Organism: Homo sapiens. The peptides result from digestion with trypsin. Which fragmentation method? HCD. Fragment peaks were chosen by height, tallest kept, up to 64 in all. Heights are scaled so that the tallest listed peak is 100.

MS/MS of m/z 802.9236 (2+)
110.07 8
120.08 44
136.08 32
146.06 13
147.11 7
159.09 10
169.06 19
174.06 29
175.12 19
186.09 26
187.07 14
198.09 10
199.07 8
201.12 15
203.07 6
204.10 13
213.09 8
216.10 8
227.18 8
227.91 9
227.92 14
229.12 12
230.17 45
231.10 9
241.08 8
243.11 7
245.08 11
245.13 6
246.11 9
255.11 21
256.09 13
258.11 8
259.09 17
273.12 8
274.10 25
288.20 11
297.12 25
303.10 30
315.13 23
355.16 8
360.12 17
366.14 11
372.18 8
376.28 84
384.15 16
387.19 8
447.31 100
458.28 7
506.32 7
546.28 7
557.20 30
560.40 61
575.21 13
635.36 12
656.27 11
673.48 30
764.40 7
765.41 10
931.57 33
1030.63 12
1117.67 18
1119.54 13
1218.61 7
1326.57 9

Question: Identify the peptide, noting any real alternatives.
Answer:
1. [+42.0106]-MEGQSVEELLAK[+229.1629] - firm

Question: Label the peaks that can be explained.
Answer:
mz,ion
146.06,a1
169.06,EG-H2O internal
174.06,b1
186.09,GQ internal
187.07,EG internal
198.09,QS-H2O internal
201.12,VE-CO internal
216.10,QS internal
227.18,LL internal
229.12,VE internal
230.17,whole tag
231.10,EE-CO internal
241.08,EE-H2O internal
255.11,GQS-H2O internal
259.09,EE internal
273.12,GQS internal
297.12,EGQ-H2O internal
303.10,b2
315.13,EGQ internal
360.12,b3
372.18,EEL internal
376.28,y1
447.31,y2
557.20,b5-H2O
560.40,y3
575.21,b5
656.27,b6-H2O
673.48,y4
931.57,y6
1030.63,y7
1117.67,y8

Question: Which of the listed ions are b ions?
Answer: b1, b2, b3 and b5.

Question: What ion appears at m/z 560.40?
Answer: Assignment for m/z 560.40: y3, i.e. the last 3 residues (LAK), charge 1+.